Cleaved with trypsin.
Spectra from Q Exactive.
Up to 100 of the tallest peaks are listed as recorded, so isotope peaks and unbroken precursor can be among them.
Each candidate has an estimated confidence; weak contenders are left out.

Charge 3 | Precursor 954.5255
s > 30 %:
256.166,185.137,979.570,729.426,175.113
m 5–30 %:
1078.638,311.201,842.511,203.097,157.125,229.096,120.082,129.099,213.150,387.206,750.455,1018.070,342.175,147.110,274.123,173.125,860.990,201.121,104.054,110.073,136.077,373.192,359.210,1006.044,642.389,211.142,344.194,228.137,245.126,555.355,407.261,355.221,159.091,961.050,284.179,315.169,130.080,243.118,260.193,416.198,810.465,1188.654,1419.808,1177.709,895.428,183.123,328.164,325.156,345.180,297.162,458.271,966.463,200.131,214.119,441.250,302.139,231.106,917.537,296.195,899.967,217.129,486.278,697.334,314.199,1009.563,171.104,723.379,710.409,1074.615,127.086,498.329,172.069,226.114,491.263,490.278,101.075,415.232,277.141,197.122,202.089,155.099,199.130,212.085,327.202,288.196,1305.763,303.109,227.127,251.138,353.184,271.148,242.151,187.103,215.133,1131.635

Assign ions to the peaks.
642.389 y6 | 729.426 y7 | 842.511 y8 | 979.570 y9 | 1078.638 y10 | 1177.709 y11 | 1305.763 y12 | 1419.808 y13 | 710.409 y13 2+ | 810.465 y15 2+ | 860.990 y16 2+ | 917.537 y17 2+ | 961.050 y18 2+ | 1018.070 y19 2+ | 1074.615 y20 2+ | 1131.635 y21 2+ | 1188.654 y22 2+ | 256.166 b3 | 387.206 b4 | 486.278 b5 | 1009.563 y19-NH3 2+ | 697.334 b7-NH3 | 359.210 a4 | 274.123 int(AAM) | 315.169 int(LNS) | 327.202 int(QVV) | 328.164 int(VNN) | 342.175 int(NNL) | 345.180 int(LSSG) | 373.192 int(AAMV) | 416.198 int(AMVN) | 104.054 immonium M | 110.073 immonium H

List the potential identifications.
LAAMVNNLNSLTSLNQVVHLSSGPLIR - 99%